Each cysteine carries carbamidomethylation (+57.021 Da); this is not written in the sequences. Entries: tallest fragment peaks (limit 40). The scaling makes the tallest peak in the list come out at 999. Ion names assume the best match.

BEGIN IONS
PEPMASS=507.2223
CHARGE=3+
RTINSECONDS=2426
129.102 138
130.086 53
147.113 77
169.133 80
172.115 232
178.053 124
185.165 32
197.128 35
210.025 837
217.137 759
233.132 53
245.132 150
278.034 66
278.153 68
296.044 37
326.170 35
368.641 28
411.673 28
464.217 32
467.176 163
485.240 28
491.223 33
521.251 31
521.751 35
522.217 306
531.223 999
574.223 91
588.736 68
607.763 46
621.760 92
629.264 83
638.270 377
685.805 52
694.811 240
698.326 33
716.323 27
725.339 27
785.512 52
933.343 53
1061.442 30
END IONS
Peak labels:
y1 147.113
y2 278.153
y4 464.217
y6 698.326
y9 1061.442
y9++ 531.223
y10++ 588.736
y11++ 638.270
y12++ 694.811
b2 245.132
b11++ 621.760
y1-H2O 129.102
y1-NH3 130.086
y9-H2O++ 522.217
y11-H2O++ 629.264
y12-H2O++ 685.805
a2 217.137
int. PV-CO 169.133
int. PV 197.128
Suggested sequence: MIVDPVEPHGEMK + a calcium ion in place of two protons (+37.947 Da) (site open)
Match probability: 90%
Protein match: Transcription intermediary factor 1-beta (TRIM28, Q13263)

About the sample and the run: This sample is of Homo sapiens origin. Sample conditions: strain: HEK293T; material: cells; genotype: FLAG-KAP1 overexpression. Digestion enzyme: trypsin. The peptide ions were fragmented by HCD; the mass spectrometer was Q Exactive.